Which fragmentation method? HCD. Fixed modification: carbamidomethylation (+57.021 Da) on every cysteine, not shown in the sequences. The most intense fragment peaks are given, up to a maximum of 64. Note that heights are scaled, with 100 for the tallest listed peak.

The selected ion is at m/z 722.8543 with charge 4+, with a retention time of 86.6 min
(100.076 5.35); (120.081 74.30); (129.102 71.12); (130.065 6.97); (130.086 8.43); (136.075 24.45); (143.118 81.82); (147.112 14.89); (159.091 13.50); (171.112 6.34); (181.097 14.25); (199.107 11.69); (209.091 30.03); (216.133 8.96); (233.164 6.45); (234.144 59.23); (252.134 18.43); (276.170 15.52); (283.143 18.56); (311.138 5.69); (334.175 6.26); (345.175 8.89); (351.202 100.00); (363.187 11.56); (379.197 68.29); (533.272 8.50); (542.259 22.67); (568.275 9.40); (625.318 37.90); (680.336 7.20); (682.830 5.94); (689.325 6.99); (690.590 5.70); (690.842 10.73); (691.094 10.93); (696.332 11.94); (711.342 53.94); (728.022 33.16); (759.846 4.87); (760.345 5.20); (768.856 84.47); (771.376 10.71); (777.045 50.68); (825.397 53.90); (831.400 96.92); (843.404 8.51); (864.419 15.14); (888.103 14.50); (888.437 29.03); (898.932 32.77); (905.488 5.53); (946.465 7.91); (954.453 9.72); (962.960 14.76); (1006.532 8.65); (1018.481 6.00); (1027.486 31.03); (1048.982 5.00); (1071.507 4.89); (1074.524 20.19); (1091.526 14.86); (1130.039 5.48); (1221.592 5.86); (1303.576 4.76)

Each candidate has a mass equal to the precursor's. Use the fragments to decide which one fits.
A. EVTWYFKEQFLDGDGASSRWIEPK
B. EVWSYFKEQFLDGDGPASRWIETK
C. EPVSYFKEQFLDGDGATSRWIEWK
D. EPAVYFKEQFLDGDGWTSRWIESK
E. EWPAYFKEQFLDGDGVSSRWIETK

Option D.

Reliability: very strong, 99%
Ions assigned:
147.112: y1
234.144: y2
363.187: y3
905.488: y7
1006.532: y8
625.318: y10^2+
682.830: y11^2+
711.342: y12^2+
768.856: y13^2+
825.397: y14^2+
898.932: y15^2+
962.960: y16^2+
1027.486: y17^2+
1091.526: y18^2+
728.022: y18^3+
777.045: y19^3+
831.400: y20^3+
864.419: y21^3+
888.103: y22^3+
690.590: y23^4+
129.102: y1-18
130.086: y1-17
216.133: y2-18
345.175: y3-18
759.846: y13-18^2+
760.345: y13-17^2+
954.453: y16-17^2+
1018.481: y17-18^2+
209.091: b2-18
379.197: b4-18
542.259: b5-18
689.325: b6-18
946.465: b8-18
1074.524: b9-18
1221.592: b10-18
199.107: a2
143.118: internal AV-28
171.112: internal AV
276.170: internal FK
283.143: internal YF-28
311.138: internal YF
334.175: internal AVY
533.272: internal FKEQ
568.275: internal YFKE
120.081: immonium F
136.075: immonium Y
159.091: immonium W
690.842: y23^4+ isotope
691.094: y23^4+ 2nd isotope
888.437: y22^3+ isotope